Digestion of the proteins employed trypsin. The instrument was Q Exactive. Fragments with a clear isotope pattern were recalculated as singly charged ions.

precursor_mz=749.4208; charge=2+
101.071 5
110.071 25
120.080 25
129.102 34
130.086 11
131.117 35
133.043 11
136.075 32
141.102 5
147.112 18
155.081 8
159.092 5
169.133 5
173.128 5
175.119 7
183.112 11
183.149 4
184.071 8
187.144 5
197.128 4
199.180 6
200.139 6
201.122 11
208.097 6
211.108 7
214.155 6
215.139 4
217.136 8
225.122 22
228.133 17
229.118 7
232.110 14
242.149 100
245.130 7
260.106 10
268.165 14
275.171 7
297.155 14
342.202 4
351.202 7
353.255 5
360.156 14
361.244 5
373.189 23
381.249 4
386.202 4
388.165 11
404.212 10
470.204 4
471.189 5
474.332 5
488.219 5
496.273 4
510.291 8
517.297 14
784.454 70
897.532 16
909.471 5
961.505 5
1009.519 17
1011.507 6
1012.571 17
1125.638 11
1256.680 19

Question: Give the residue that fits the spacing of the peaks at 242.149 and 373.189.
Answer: Between the peaks lies a gap of 131.040, matching methionine (M), for which the residue mass is 131.040.

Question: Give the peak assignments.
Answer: 101.071 (imm. Q), 129.102 (y1-H2O), 130.086 (y1-NH3), 147.112 (y1), 155.081 (internal PG), 200.139 (y2-H2O), 201.122 (y2-NH3), 214.155 (a2), 217.136 (internal ML-CO), 225.122 (b2-NH3), 229.118 (internal LD), 232.110 (internal QM-CO), 242.149 (b2), 245.130 (internal ML), 260.106 (internal QM), 268.165 (internal LPG), 275.171 (y3), 342.202 (internal LDL), 360.156 (internal MLD), 373.189 (b3), 381.249 (internal LPGI), 386.202 (y4-H2O), 404.212 (y4), 488.219 (internal QMLD), 510.291 (internal PGIIE), 517.297 (y5), 784.454 (y8), 897.532 (y9), 1012.571 (y10), 1125.638 (y11), 1256.680 (y12)

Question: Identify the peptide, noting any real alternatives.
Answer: IQMLDLPGIIEGAK, 99%

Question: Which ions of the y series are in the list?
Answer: y1, y3, y4, y5, y8, y9, y10, y11 and y12.

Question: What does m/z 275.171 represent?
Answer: m/z 275.171: y3, the last 3 residues (GAK), charge 1+.